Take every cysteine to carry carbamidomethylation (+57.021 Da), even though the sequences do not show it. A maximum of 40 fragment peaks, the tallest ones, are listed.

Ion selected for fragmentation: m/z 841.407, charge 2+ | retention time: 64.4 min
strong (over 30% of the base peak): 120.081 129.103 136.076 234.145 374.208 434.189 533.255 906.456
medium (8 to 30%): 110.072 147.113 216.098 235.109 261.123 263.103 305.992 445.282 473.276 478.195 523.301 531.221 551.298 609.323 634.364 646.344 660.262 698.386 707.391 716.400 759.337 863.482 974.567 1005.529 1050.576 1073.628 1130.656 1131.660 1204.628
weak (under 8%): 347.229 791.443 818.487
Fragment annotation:
120.081	immonium F
136.076	immonium Y
216.098	internal NT
235.109	a2
261.123	internal PY
263.103	b2
374.208	internal PYL
434.189	y4
473.276	internal VPYL
478.195	b4
531.221	b5-18
533.255	y5
646.344	y6
660.262	b6-17
716.400	internal PYLVKD
759.337	b7-17
906.456	y8
1005.529	y9
1204.628	y11
Likeliest peptide: FDNTAQVPYLVKDGD
Conf.: secure, 99%
Mods: none; Monoisotopic mass: 1680.7995 Da; Taxon: Clostridioides difficile; Precursor neutral mass: 1680.799 Da; Peptide ends: one end was not made by the enzyme; Residues the ladder does not order: F1-D2, N3-T4, A5-Q6, P8-Y9, K12-D15

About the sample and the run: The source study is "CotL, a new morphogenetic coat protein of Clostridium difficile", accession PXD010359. In terms of species, the sample is from Clostridioides difficile 630. Conditions of this sample: strain: 630; material: spores; extract: total spore proteins, urea 8 M. Digestion was done with trypsin. The peptide ions were fragmented by HCD; the mass spectrometer was Q Exactive HF.